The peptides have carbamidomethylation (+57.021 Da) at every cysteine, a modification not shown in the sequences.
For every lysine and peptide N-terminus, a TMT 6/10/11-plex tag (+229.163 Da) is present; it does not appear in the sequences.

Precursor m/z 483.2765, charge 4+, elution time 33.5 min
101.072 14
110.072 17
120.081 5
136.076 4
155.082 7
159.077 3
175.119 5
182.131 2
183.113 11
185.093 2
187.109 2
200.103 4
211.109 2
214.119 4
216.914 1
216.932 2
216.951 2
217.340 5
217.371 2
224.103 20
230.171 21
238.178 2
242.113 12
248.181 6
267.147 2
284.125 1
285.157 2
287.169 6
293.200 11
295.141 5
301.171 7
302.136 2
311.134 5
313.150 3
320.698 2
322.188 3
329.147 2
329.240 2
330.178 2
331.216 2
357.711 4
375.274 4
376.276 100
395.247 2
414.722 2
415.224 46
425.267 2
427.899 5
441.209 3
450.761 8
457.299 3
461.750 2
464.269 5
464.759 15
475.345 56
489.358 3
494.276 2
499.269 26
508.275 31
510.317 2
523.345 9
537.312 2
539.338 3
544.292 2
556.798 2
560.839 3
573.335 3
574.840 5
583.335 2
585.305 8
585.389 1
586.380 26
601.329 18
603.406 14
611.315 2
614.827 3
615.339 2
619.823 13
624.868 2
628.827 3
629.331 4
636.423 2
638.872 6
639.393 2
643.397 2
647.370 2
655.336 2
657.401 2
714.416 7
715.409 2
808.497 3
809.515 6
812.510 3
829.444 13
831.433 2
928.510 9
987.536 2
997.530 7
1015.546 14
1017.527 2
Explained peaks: y1 +K = 376.276, y2 +V = 475.345, y2(2+) = 238.178, y3 +Q = 603.406, b2 +FS = 464.269, b3 +H = 601.329, b3(2+) = 301.171, b4 +I = 714.416, b4(2+) = 357.711, b5 +D = 829.444, b5(2+) = 415.224, b6 +V = 928.510, b6(2+) = 464.759, b7 +S = 1015.546, b7(2+) = 508.275, b8(2+) +P = 556.798, b9(2+) +G = 585.305, b10(2+) +S = 628.827, y3-H2O = 585.389, y3-NH3 = 586.380, b7-H2O = 997.530, b7-H2O(2+) = 499.269, b10-H2O(2+) = 619.823, b11-H2O(2+) = 655.336, a3 = 573.335, internal PG = 155.082, internal SA = 159.077, internal SP = 185.093, internal VS = 187.109, internal AQ = 200.103, internal SPG-H2O = 224.103, internal SPG = 242.113, internal DVS-H2O = 284.125, internal DVS = 302.136, internal PGSA = 313.150, internal SPGS = 329.147, internal PGSAQ = 441.209, imm. Q = 101.072, imm. H = 110.072, imm. F = 120.081, whole tag = 230.171, b10(2+) iso1 = 629.331
Rank 1: FSHIDVSPGSAQVK
How sure: confident
Modified residues: only the fixed ones
Molecular formula: C81[13C]8H142N20[15N]2O25
Precursor error: +2.2 ppm
Matched intensity: 75%
Backbone bonds with an ion: 12 of 13
Neutral mass: 1929.077 Da
Peptide ends: one end was not made by the enzyme

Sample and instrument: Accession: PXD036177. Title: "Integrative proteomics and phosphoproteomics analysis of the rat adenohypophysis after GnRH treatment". Sample source (organism): Rattus norvegicus. The sample: material: adenohypophysis; multiplexed conditions: negative control and GnRH (gonadorelin) treated. Proteolytic enzyme: trypsin. Fragmentation was carried out by HCD, with Q Exactive HF as the instrument.